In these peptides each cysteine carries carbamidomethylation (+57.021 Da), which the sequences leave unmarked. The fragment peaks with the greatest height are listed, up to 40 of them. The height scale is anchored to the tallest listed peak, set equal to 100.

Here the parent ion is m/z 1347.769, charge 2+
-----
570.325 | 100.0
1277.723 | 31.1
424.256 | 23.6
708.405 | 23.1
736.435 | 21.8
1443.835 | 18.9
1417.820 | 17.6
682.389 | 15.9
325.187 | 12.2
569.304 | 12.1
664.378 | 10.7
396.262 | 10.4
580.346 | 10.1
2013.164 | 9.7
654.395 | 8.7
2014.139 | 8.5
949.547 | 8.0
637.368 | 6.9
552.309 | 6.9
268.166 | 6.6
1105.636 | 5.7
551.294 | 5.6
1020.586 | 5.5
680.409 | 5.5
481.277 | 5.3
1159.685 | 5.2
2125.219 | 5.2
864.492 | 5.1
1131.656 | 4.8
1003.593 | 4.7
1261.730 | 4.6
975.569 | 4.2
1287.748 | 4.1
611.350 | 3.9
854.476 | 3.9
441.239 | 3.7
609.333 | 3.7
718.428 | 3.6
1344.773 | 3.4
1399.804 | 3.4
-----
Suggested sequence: AAAGLGAGIPGLGVGVGVPGLGVGAGVPGLGVGA (prob. 90%)
PTMs: none
Backbone bonds with an ion: 8 of 33
Source protein: Elastin (ELN, P15502)
Residues: 571-604
Species: Homo sapiens
Neutral mass: 2693.523 Da
Ions assigned:
m/z 570.33: y7
m/z 1277.72: y16
m/z 424.26: int PGLGV
m/z 1417.82: b18
m/z 682.39: b9
m/z 325.19: int GIPG
m/z 569.30: b8
m/z 664.38: b9-18
m/z 2013.16: y25
m/z 654.40: a9
m/z 949.55: b12
m/z 268.17: int GIP
m/z 1105.64: b14
m/z 551.29: b8-18
m/z 481.28: int PGLGVG
m/z 2125.22: b27
m/z 1261.73: b16
m/z 854.48: y11
m/z 1399.80: b18-18

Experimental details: This one is from Homo sapiens. Sample conditions: material: lung tissue; clinical group: lung adenocarcinoma tumor; method: nanoLC-MS/MS, Q Exactive Plus, data-dependent, label-free. Fragmentation by HCD.